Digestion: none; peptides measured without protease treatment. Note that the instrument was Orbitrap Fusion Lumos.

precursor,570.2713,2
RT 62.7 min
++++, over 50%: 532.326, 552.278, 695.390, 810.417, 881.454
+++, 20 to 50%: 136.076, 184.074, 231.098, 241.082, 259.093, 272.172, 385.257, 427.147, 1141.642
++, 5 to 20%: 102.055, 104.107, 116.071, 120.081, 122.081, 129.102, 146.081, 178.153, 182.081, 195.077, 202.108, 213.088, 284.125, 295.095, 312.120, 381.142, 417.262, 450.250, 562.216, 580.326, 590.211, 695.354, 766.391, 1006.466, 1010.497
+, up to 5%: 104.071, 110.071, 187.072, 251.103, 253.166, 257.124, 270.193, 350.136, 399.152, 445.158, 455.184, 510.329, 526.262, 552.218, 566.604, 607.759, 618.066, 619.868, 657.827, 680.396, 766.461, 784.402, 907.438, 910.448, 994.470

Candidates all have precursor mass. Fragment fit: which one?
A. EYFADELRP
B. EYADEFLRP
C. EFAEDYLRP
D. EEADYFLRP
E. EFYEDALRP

The answer is EEADYFLRP, option D. How many b and y ions does each candidate match? 4 for A, 5 for B, 4 for C, 10 for D and 4 for E.

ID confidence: firm, 99%
Annotation:
- a(1), 102.055
- y(1), 116.071
- immonium F, 120.081
- immonium Y, 136.076
- internal-AD, 187.072
- a(2), 231.098
- b(2)-H2O, 241.082
- b(2), 259.093
- internal-LR, 270.193
- y(2), 272.172
- b(3)-H2O, 312.120
- internal-ADY, 350.136
- y(3), 385.257
- internal-FLR, 417.262
- b(4)-H2O, 427.147
- b(4), 445.158
- y(4), 532.326
- internal-YFLR, 580.326
- b(5)-H2O, 590.211
- y(5), 695.390
- y(6), 810.417
- y(7), 881.454
- b(8)-H2O, 1006.466
- y(8), 1010.497